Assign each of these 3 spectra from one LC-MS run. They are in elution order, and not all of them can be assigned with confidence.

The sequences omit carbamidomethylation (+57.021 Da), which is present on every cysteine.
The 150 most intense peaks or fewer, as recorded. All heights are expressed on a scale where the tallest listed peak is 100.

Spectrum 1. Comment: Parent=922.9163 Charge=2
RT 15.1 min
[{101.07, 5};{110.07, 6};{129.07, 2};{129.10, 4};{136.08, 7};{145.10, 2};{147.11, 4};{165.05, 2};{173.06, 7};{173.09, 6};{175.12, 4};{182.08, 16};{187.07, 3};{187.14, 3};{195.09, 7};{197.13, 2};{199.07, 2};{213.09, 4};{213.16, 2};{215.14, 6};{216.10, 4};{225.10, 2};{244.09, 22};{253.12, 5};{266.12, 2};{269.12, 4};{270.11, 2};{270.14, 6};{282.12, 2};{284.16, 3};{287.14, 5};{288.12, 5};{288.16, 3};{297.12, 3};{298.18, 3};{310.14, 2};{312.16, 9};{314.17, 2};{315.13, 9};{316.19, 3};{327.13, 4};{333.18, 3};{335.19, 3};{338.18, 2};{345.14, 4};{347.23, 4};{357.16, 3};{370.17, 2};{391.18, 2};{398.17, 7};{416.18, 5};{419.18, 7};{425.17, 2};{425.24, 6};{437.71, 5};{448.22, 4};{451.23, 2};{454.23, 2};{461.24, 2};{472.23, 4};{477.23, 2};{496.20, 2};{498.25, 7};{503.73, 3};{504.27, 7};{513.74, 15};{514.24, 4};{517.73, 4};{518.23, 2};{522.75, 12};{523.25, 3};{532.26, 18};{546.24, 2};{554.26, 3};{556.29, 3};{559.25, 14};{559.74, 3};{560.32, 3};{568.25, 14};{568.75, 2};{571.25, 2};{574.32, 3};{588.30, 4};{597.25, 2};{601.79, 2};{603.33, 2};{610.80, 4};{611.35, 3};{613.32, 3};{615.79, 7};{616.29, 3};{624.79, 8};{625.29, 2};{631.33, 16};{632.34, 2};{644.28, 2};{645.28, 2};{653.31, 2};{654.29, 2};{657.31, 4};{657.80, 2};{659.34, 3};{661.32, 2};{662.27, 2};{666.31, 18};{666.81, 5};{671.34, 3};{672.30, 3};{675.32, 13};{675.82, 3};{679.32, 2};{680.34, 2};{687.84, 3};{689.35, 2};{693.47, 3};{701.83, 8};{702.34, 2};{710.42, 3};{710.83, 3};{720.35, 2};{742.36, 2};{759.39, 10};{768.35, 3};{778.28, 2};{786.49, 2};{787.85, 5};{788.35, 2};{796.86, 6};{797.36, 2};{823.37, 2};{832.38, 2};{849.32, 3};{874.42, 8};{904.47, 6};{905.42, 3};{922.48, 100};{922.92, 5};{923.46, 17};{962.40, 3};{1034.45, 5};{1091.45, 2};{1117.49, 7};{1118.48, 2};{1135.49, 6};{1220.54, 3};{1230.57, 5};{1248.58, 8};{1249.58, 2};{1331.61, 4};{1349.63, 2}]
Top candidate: GHSHIVQDCTLTADGAY
How sure: 0.99
Lower-ranked matches: -
Theoretical neutral mass: 1843.8159 Da; Share of listed intensity explained: 53%; Measured neutral mass: 1843.818 Da
Interpreted peaks:
182.08,y1
253.12,y2
310.14,y3
425.17,y4
496.20,y5
597.25,y6
195.09,b2
282.12,b3
419.18,b4
532.26,b5
631.33,b6
759.39,b7
874.42,b8
437.71,b8²⁺
1034.45,b9
517.73,b9²⁺
1135.49,b10
568.25,b10²⁺
1248.58,b11
624.79,b11²⁺
1349.63,b12
675.32,b12²⁺
710.83,b13²⁺
768.35,b14²⁺
796.86,b15²⁺
832.38,b16²⁺
613.32,b6-H2O
742.36,b7-NH3
1117.49,b10-H2O
559.25,b10-H2O²⁺
1230.57,b11-H2O
615.79,b11-H2O²⁺
1331.61,b12-H2O
666.31,b12-H2O²⁺
701.83,b13-H2O²⁺
787.85,b15-H2O²⁺
823.37,b16-H2O²⁺
391.18,a4
504.27,a5
603.33,a6
922.92,parent²⁺
129.07,int(GA)
145.10,int(TA-CO)
173.06,int(DG)
173.09,int(TA)
187.07,int(AD)
187.14,int(TL-CO)
197.13,int(TL-H2O)
213.16,int(IV)
215.14,int(TL)
216.10,int(QD-CO)
225.10,int(HS)
244.09,int(QD)
270.11,int(TAD-H2O)
288.12,int(TAD)
298.18,int(TLT-H2O)
315.13,int(ADGA)
316.19,int(TLT)
338.18,int(SHI)
345.14,int(TADG)
101.07,immonium Q
110.07,immonium H
136.08,immonium Y
518.23,b9²⁺+i
559.74,b10-H2O²⁺+i
568.75,b10²⁺+i
616.29,b11-H2O²⁺+i
625.29,b11²⁺+i
632.34,b6+i
666.81,b12-H2O²⁺+i
675.82,b12²⁺+i
702.34,b13-H2O²⁺+i
788.35,b15-H2O²⁺+i
797.36,b15²⁺+i
1118.48,b10-H2O+i
1249.58,b11+i

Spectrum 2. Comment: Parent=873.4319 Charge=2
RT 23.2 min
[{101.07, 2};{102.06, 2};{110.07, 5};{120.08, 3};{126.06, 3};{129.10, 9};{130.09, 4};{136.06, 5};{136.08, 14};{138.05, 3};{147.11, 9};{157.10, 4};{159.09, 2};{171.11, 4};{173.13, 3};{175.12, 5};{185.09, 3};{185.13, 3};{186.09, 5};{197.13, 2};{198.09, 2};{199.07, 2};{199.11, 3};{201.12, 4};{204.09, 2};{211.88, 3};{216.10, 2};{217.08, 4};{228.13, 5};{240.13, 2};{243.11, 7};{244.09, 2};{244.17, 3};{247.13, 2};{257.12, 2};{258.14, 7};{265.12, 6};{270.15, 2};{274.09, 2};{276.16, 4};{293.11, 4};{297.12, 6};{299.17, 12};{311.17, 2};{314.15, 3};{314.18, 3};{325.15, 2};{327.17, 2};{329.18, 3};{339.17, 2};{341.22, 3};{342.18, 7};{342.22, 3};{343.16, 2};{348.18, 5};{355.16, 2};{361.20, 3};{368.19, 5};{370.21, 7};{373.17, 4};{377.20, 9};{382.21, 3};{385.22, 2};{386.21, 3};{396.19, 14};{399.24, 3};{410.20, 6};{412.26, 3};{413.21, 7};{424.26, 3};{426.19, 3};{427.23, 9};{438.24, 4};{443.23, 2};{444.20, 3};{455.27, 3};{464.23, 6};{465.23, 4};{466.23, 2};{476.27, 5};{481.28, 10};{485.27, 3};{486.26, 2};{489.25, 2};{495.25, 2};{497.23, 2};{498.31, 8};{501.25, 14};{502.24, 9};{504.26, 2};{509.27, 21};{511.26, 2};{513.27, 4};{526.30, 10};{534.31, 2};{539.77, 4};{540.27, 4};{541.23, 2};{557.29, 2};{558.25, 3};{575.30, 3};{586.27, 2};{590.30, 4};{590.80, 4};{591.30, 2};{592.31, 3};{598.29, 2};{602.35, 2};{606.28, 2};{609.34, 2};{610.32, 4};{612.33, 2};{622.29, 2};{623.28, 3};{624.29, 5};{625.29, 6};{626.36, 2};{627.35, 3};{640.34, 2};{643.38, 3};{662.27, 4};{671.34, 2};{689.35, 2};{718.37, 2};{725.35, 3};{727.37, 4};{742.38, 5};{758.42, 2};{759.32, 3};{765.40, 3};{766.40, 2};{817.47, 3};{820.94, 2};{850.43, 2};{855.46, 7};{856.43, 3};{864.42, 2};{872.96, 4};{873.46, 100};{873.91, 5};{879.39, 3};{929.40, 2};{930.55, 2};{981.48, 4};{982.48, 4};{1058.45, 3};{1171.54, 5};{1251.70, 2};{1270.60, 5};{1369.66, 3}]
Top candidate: YES(fo)SPSHIELVVTEK
How sure: 0.40
Lower-ranked matches: YESS(fo)PSHIELVVTEK - 0.40; YESSPS(fo)HIELVVTEK - 0.05
These differ only in where the modification sits.
Measured neutral mass: 1744.849 Da
Interpreted peaks for the leading candidate:
147.11,y1
276.16,y2
377.20,y3
476.27,y4
817.47,y7
930.55,y8
534.31,y9²⁺
1251.70,y11
626.36,y11²⁺
727.37,y13²⁺
293.11,b2
929.40,b8
1058.45,b9
1171.54,b10
586.27,b10²⁺
1270.60,b11
1369.66,b12
129.10,y1-H2O
130.09,y1-NH3
258.14,y2-H2O
718.37,y13-H2O²⁺
265.12,a2
864.42,parent-H2O²⁺
102.06,immonium E
110.07,immonium H
136.08,immonium Y

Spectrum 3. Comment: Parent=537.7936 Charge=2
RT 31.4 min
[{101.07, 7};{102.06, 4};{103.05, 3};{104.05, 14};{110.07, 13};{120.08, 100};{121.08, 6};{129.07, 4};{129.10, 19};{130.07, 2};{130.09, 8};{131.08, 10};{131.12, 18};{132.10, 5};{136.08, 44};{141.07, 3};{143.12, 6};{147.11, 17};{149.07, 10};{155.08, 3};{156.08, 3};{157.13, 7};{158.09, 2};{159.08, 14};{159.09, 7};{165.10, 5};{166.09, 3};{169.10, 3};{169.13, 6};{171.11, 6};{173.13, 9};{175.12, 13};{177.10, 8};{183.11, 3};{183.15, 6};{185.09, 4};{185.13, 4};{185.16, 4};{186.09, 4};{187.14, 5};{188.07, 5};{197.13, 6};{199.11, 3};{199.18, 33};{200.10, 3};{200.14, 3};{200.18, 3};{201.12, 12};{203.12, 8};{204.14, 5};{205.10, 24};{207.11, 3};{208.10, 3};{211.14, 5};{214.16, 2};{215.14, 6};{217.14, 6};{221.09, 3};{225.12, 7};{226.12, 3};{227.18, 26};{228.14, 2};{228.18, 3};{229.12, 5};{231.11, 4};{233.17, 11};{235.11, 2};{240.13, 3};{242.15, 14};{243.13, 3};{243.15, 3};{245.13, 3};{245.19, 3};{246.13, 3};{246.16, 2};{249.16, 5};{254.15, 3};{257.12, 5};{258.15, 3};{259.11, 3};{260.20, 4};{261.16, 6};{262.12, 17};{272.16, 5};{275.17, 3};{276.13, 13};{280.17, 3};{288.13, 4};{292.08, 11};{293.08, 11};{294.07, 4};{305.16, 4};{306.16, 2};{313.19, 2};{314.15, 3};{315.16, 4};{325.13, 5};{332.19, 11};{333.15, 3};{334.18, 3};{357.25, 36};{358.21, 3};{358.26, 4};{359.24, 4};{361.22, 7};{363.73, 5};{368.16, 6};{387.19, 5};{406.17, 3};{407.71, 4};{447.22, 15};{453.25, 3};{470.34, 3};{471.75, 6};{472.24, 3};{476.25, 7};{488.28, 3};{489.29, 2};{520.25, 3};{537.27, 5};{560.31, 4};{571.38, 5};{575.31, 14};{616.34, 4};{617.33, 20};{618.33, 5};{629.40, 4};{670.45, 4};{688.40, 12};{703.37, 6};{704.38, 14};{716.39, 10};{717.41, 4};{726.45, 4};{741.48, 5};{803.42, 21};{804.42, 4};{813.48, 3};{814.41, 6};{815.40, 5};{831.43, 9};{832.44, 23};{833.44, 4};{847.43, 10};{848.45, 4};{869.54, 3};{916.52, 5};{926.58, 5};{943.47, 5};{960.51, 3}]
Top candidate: SAIDIVDSVR
How sure: 0.90
Lower-ranked matches: -
Theoretical neutral mass: 1073.5717 Da; Share of listed intensity explained: 11%; Measured neutral mass: 1073.573 Da
Interpreted peaks:
175.12,y1
361.22,y3
476.25,y4
575.31,y5
688.40,y6
803.42,y7
916.52,y8
159.08,b2
272.16,b3
387.19,b4
158.09,y1-NH3
141.07,b2-H2O
254.15,b3-H2O
131.08,a2
804.42,y7+i

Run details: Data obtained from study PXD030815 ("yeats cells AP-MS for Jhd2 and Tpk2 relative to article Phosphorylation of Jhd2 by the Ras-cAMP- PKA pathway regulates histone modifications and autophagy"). In terms of species, the sample is from Saccharomyces cerevisiae. Sample conditions: material: affinity-purified protein complexes from cell lysate; medium: YPD rich medium; time: grown to OD600 1.0; extract: anti-FLAG or IgG bead affinity purification, on-bead trypsin digest. Digest: trypsin. The measurements used Q Exactive HF as the mass spectrometer and HCD for fragmentation.